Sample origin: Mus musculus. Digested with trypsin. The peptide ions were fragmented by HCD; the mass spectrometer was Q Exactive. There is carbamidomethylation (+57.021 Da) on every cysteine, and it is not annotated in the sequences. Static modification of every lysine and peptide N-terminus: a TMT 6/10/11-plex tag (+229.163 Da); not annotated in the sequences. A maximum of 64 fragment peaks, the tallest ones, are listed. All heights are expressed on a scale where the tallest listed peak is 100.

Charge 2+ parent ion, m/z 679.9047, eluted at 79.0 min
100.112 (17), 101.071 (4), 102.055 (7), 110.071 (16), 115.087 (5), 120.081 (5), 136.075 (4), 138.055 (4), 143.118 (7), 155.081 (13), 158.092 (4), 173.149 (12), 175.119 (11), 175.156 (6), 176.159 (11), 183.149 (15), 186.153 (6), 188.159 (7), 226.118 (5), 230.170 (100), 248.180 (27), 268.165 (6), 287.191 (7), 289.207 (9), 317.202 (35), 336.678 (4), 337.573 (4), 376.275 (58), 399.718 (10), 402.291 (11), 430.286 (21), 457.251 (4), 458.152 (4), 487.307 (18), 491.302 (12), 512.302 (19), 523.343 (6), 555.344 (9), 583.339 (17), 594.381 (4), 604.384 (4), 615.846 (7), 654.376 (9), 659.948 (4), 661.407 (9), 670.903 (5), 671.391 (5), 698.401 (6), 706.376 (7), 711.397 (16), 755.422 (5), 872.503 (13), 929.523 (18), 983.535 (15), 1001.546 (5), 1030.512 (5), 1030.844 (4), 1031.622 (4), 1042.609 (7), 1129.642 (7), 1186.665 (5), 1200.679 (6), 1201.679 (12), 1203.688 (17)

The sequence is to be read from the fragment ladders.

Precursor (2+) at m/z 679.9047: neutral mass 1357.795 Da.

y series, read from the C-terminus, beginning at water plus a proton (19.018):
y1 376.275: +357.257 = K(+229.16)
y2 491.302: +115.027 = D
y3 604.384: +113.082 = L/I
y4 661.407: +57.023 = G
y6 872.503: +211.096 = a gap, perhaps N + P
y7 929.523: +57.020 = G
y8 1042.609: +113.086 = L/I
Going from the last y ion to the whole peptide (MH+): 316.19 = S with the terminal +229.16

b series read N-terminus first; origin at a proton (1.007):
b1 317.202: +316.195 = S with the terminal +229.16
b2 430.286: +113.084 = L/I
b3 487.307: +57.021 = G
b5 698.401: +211.094 = a gap, perhaps N + P
b6 755.422: +57.021 = G
b8 983.535: +228.113 = a gap, perhaps D + L/I, or E + V, or M + P
MH+ less water exceeds the last b ion by 357.26, corresponding to K(+229.16)

Result: SLG{211.094}GLDK, incomplete where a mass is shown. Leu and Ile weigh the same, so both are written L.

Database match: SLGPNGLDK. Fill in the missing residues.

Gap 211.094 -> PN (211.096)
The whole peptide comes to 1357.797 Da, against 1357.795 measured.

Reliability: 99%
Peaks accounted for: 230.170 -> whole tag, 376.275 -> y1, 317.202 -> b1, 430.286 -> b2, 929.523 -> y7, 487.307 -> b3, 983.535 -> b8, 872.503 -> y6, 491.302 -> y2, 402.291 -> a2, 289.207 -> a1, 661.407 -> y4, 1042.609 -> y8, 268.165 -> int(LGP), 698.401 -> b5, 671.391 -> p-NH3++, 755.422 -> b6, 670.903 -> p-H2O++, 604.384 -> y3